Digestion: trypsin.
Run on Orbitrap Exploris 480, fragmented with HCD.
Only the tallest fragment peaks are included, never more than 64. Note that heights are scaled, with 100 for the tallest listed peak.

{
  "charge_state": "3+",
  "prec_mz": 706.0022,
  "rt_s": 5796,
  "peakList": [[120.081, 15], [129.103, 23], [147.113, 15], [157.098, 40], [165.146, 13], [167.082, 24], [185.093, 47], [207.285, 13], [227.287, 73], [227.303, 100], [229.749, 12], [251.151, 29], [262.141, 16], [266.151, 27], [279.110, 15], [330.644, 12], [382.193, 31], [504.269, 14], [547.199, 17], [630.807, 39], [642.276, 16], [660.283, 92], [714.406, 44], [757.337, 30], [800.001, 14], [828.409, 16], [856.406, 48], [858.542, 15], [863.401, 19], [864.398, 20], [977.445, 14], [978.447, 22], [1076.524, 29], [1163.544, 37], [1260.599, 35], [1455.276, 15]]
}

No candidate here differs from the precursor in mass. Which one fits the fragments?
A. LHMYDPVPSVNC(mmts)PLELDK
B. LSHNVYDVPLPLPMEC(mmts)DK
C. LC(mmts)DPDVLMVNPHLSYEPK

A - LHMYDPVPSVNC(mmts)PLELDK.

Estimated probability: 99%
Identified fragments:
  129.103 y1-H2O+
  147.113 y1+
  157.098 int(PS-CO)
  167.082 int(PS-H2O)
  185.093 int(PS)
  251.151 b2+
  262.141 y2+
  330.644 b5++
  382.193 b3+
  504.269 y4+
  547.199 int(HMYD)
  630.807 y11++
  642.276 b5-H2O+
  660.283 b5+
  714.406 y6+
  757.337 b6+
  828.409 a7+
  856.406 b7+
  863.401 y7+
  864.398 y7+ isotope
  977.445 y8+
  1076.524 y9+
  1163.544 y10+
  1260.599 y11+